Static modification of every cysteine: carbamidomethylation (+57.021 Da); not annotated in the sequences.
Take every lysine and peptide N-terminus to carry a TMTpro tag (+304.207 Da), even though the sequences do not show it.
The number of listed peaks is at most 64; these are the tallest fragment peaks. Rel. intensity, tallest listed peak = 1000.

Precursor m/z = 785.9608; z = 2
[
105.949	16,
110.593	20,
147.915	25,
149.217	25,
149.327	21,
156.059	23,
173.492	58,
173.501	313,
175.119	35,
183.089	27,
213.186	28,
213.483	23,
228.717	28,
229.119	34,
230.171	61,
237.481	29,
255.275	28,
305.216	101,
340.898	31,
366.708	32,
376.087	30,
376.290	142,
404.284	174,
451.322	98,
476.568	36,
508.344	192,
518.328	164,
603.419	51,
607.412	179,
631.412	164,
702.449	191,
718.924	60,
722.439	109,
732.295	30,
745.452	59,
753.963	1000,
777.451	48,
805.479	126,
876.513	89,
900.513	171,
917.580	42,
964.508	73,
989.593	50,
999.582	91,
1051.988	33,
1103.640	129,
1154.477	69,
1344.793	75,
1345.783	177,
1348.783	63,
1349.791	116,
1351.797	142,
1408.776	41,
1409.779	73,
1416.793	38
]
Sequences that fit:
* VNLAM[Oxidation]DVGK (high)
Molecular formula: C56[13C]14H121N13[15N]4O20S | Calculated mass: 1569.9046 Da | Matched intensity: 63% | Bond coverage: 8 of 8 | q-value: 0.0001 | Protein match: Pyruvate kinase PKM (Pkm, P52480) | Taxon: Mus musculus | Observed mass: 1569.907 Da
Annotation: intact tag 305.216, a1 376.290, b1 404.284, y1 451.322, y2 508.344, b2 518.328, a3 603.419, y3 607.412, b3 631.412, b4 702.449, y4 722.439, precursor-CH4SO^2+ 753.963, precursor-NH3^2+ 777.451, y5-CH4SO 805.479, y6-CH4SO 876.513, b6-CH4SO 900.513, b6 964.508, y7-CH4SO 989.593, b7-CH4SO 999.582, y8-CH4SO 1103.640

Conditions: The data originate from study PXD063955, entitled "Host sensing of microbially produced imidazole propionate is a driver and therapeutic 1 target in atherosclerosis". The sample material stems from Mus musculus. The protease here was trypsin. For these measurements the instrument was Orbitrap Fusion and fragmentation was done by HCD.